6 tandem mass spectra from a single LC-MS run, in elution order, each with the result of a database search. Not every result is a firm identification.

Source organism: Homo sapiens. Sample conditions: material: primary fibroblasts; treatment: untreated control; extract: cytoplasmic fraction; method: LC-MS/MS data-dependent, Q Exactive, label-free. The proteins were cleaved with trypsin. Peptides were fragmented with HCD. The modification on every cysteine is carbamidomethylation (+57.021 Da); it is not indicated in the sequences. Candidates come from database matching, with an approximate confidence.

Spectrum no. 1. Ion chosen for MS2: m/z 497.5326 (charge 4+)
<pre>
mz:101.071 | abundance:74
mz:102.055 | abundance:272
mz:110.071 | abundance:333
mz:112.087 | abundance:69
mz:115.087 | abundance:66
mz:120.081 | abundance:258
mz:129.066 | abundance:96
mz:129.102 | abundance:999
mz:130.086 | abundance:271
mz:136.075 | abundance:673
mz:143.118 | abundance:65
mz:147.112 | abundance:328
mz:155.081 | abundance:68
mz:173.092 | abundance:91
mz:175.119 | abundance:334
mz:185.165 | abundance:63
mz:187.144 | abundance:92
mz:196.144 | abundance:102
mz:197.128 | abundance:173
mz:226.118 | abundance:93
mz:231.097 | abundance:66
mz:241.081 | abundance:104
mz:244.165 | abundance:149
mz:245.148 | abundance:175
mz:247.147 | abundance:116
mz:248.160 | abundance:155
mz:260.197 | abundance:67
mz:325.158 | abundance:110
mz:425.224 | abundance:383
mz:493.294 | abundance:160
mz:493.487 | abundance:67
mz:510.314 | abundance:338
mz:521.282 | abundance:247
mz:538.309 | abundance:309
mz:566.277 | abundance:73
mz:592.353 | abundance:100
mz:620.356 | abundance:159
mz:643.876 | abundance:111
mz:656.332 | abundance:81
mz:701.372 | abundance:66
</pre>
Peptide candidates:
  RPGNIYSTLKRPQVETK (0.90)
Bonds covered: 6 of 16
Residues the ladder does not order: R1-N4, S7-L9, K10-E15
Peak assignments: immonium Q at 101.07, immonium E at 102.06, immonium R-NH3 at 112.09, y1-H2O at 129.10, y1-NH3 at 130.09, immonium Y at 136.08, y1 at 147.11, y2 at 248.16, b4 at 425.22, y8(2+) at 493.29, a5 at 510.31, b5-NH3 at 521.28, b5 at 538.31, b6 at 701.37

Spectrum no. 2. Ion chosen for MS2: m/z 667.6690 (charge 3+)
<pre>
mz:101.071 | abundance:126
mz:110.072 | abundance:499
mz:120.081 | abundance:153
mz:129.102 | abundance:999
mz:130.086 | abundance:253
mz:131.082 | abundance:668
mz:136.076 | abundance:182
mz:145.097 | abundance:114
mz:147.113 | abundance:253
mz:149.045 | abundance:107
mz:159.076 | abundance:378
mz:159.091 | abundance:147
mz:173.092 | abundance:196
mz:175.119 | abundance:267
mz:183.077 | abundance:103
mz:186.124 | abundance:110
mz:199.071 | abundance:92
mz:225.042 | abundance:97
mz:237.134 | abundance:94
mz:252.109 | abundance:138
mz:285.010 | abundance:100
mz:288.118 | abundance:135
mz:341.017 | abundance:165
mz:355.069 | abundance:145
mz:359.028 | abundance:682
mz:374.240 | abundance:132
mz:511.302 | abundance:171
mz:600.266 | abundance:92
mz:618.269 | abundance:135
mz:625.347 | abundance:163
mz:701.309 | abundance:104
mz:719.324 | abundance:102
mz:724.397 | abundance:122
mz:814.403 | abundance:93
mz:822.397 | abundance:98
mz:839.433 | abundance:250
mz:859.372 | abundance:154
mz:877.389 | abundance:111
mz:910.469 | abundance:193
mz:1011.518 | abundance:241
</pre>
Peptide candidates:
  SATN[Deamidated]GKSETITADVNHNLK (0.99)
Bonds covered: 10 of 18
Residues the ladder does not order: S1-A2, T3-T9, N17-L18
Peak assignments: immonium H at 110.07, y1-H2O at 129.10, y1-NH3 at 130.09, a2 at 131.08, internal-AT-CO at 145.10, y1 at 147.11, b2 at 159.08, internal-AT at 173.09, internal-GK at 186.12, internal-NH at 252.11, internal-ATN[Deamidated] at 288.12, y3 at 374.24, y4 at 511.30, y5 at 625.35, y6 at 724.40, y7-NH3 at 822.40, y7 at 839.43, b9-H2O at 859.37, b9 at 877.39, y8 at 910.47, y9 at 1011.52

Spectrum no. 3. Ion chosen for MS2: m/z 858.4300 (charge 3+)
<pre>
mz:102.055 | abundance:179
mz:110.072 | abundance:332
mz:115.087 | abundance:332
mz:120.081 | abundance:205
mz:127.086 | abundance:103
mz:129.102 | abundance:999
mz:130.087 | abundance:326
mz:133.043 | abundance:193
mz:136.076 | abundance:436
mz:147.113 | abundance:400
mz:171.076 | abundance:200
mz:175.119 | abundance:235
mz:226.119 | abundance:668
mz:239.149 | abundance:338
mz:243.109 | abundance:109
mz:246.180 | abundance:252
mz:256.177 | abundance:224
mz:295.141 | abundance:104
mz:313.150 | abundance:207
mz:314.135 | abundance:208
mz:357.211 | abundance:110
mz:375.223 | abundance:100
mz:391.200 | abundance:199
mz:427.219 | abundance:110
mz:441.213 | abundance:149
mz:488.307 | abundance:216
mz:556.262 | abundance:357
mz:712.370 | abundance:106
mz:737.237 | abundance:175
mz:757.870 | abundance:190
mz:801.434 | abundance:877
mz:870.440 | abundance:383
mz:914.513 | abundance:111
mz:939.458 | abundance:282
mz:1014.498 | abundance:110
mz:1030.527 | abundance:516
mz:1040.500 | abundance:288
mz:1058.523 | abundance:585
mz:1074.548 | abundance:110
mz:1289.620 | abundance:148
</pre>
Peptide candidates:
  VRPSTGNSASTPQSQCLPSEIEVK picked at isotope +1 (0.90)
Bonds covered: 12 of 23
Residues the ladder does not order: V1-R2, P3-N7, S8-A9, S10-T11, P12-Q13, S14-Q15, P18-E20
Peak assignments: immonium E at 102.06, b2-NH3(2+) at 120.08, y1-H2O at 129.10, y1-NH3 at 130.09, immonium C(cam) at 133.04, y1 at 147.11, internal-PQ at 226.12, b2-NH3 at 239.15, y2 at 246.18, b2 at 256.18, internal-PQS-H2O at 295.14, internal-PQS at 313.15, internal-PSE at 314.14, y3-H2O at 357.21, y3 at 375.22, b8-H2O(2+) at 391.20, b9-NH3(2+) at 427.22, y4 at 488.31, internal-PSEIE at 556.26, b7 at 712.37, y13(2+) at 757.87, y7 at 801.43, b9 at 870.44, y8 at 914.51, b10-H2O at 939.46, a11 at 1030.53, b11-H2O at 1040.50, b11 at 1058.52, y9 at 1074.55, y11 at 1289.62

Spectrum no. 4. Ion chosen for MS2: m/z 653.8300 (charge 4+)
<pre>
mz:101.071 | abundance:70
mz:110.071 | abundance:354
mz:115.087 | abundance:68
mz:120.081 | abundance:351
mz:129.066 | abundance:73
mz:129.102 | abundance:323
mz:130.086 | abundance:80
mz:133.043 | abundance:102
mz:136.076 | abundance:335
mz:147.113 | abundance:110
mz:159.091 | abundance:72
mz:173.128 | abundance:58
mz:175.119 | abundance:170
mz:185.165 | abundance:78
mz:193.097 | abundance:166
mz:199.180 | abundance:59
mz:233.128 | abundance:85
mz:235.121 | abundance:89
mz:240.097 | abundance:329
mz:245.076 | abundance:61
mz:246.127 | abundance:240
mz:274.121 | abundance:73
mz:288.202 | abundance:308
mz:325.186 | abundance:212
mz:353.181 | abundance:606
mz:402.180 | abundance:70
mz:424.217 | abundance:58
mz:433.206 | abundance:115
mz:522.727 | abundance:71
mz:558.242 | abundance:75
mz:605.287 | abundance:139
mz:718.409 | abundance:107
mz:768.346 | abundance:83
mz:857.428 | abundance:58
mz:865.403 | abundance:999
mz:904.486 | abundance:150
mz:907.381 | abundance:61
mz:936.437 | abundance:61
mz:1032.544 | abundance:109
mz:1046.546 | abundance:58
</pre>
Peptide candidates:
  N[Deamidated]GDFLPTRLQAQQDAVNIVCHSK (0.35)
  NGDFLPTRLQAQQDAVNIVCHSK picked at isotope +1 (0.15)
Peak assignments for the first candidate: immonium Q at 101.07, immonium H at 110.07, immonium F at 120.08, y1-H2O at 129.10, y1-NH3 at 130.09, immonium C(cam) at 133.04, y1 at 147.11, y11(3+) at 424.22, y7 at 857.43, b19-H2O(2+) at 1032.54

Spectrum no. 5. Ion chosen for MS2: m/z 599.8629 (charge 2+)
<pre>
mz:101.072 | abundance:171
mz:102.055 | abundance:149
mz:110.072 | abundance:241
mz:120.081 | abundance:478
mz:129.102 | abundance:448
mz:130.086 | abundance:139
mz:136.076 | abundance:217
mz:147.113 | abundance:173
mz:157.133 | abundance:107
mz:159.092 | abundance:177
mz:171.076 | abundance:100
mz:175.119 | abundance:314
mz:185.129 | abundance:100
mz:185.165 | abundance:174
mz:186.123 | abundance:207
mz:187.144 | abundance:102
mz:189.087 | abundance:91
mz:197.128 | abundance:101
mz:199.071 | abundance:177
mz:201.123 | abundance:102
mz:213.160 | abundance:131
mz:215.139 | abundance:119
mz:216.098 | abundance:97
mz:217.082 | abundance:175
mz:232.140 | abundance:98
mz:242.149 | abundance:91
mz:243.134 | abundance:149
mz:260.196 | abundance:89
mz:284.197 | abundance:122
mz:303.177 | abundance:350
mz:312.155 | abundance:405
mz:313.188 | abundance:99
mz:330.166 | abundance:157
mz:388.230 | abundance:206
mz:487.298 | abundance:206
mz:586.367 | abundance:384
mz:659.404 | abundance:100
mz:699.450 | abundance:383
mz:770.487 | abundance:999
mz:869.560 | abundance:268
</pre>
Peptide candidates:
  N[Deamidated]TLVAIVVGVGR (0.99)
Bonds covered: 9 of 11
Residues the ladder does not order: N1-T2, G9-V10
Peak assignments: internal-AI-CO at 157.13, y1 at 175.12, internal-AI at 185.13, internal-LV-CO at 185.17, internal-TL-CO at 187.14, a2 at 189.09, internal-TL-H2O at 197.13, b2-H2O at 199.07, internal-LV at 213.16, internal-TL at 215.14, b2 at 217.08, y2 at 232.14, internal-LVA at 284.20, b3-H2O at 312.16, internal-VGVG at 313.19, b3 at 330.17, y4 at 388.23, y5 at 487.30, y6 at 586.37, y7 at 699.45, y8 at 770.49, y9 at 869.56

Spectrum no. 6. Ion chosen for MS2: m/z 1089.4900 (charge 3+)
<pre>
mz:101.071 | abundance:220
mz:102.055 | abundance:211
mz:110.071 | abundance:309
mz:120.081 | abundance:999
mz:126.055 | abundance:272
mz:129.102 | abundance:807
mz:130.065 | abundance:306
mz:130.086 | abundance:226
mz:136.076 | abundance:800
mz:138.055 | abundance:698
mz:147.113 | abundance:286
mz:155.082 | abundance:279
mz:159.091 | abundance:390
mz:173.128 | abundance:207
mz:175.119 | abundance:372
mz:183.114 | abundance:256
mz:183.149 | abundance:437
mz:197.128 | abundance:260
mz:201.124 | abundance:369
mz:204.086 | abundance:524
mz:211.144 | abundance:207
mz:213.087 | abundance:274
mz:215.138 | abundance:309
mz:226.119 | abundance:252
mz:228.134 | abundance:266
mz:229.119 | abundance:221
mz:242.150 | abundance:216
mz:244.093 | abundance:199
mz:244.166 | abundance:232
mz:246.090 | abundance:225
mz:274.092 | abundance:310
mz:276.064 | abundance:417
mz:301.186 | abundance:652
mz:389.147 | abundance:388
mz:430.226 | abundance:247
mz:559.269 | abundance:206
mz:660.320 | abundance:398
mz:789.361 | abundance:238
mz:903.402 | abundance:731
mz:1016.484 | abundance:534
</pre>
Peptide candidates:
  ATDGSLQSEDWALNMEICDIINETEEGPK picked at isotope +1 (0.85)
Bonds covered: 9 of 28
Residues the ladder does not order: A1-I20
Peak assignments: immonium Q at 101.07, immonium E at 102.06, y1-H2O at 129.10, y1-NH3 at 130.09, y1 at 147.11, b2-H2O at 155.08, immonium W at 159.09, y2 at 244.17, y3 at 301.19, internal-ICD at 389.15, y4 at 430.23, y5 at 559.27, y6 at 660.32, y7 at 789.36, y8 at 903.40, y9 at 1016.48